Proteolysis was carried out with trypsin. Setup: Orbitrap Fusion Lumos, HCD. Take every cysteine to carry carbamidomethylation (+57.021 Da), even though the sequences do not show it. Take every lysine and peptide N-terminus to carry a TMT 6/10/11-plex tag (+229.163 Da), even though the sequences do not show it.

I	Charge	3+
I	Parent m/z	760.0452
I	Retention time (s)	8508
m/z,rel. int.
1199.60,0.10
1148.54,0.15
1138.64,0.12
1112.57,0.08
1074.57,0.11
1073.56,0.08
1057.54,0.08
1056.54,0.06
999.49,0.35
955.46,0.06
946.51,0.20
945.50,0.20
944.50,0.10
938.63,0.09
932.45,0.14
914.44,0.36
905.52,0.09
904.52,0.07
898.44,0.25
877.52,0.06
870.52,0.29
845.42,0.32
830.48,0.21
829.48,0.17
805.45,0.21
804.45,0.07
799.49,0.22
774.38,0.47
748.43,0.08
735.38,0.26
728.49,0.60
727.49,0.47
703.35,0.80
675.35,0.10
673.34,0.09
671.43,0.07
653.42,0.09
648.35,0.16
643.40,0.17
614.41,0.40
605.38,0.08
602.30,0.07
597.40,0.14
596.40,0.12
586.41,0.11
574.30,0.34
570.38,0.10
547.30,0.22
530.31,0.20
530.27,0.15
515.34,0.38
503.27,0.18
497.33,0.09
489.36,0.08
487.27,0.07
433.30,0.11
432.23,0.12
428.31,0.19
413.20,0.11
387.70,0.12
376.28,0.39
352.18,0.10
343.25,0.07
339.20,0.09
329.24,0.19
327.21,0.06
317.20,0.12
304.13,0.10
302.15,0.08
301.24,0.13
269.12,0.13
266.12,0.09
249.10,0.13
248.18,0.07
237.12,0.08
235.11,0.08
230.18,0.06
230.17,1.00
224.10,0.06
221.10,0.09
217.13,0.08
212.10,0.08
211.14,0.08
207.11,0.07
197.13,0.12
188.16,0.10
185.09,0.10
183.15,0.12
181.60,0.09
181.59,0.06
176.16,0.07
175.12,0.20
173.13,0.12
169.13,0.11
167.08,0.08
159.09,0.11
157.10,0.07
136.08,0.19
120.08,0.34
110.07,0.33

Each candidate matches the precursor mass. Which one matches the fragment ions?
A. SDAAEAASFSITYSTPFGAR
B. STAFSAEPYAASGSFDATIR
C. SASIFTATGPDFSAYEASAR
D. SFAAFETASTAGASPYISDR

A.

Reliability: confident, 99%
Fragment ions:
  120.08 imm. F
  136.08 imm. Y
  175.12 y_1
  230.17 whole tag
  302.15 internal-PFG
  317.20 b_1
  432.23 b_2
  503.27 b_3
  530.27 y_5-NH3
  547.30 y_5
  574.30 b_4
  648.35 y_6
  675.35 a_5
  703.35 b_5
  735.38 y_7
  774.38 b_6
  845.42 b_7
  898.44 y_8
  914.44 b_8-H2O
  932.45 b_8
  999.49 y_9
  1112.57 y_10
  1148.54 b_10-H2O
  1199.60 y_11